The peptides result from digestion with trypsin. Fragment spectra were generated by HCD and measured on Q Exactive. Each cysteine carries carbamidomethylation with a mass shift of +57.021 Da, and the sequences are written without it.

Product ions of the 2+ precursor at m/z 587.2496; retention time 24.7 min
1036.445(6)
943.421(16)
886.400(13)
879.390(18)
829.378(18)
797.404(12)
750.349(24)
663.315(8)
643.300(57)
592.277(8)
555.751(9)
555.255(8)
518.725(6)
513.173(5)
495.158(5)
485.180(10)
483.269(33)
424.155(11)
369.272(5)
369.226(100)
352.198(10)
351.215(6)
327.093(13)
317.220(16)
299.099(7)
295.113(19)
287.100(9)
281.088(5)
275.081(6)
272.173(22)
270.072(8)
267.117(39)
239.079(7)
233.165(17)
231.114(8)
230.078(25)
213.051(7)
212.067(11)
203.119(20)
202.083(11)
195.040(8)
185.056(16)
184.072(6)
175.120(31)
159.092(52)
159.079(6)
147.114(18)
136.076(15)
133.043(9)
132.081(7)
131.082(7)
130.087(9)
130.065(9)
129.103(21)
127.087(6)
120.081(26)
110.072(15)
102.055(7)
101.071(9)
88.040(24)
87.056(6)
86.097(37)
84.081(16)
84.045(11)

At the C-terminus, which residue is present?
K, lysine.

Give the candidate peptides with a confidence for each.
M[Oxidation]FESACDGLK (confidence 0.99)

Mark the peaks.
[(147.11, "y1"), (317.22, "y3"), (592.28, "y5"), (663.32, "y6"), (750.35, "y7"), (879.39, "y8"), (295.11, "b2"), (424.16, "b3"), (129.10, "y1-H2O"), (130.09, "y1-NH3"), (231.11, "b2-CH4SO"), (267.12, "a2"), (555.26, "parent-CH4SO²⁺"), (84.05, "immonium E-H2O"), (84.08, "immonium K-NH3"), (86.10, "immonium L/I"), (88.04, "immonium D"), (102.06, "immonium E"), (120.08, "immonium F"), (133.04, "immonium C(cam)")]

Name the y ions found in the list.
y1, y3, y5, y6, y7 and y8.

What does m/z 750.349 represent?
mz=750.349; ion=y7; description=the last 7 residues (SACDGLK), charge 1+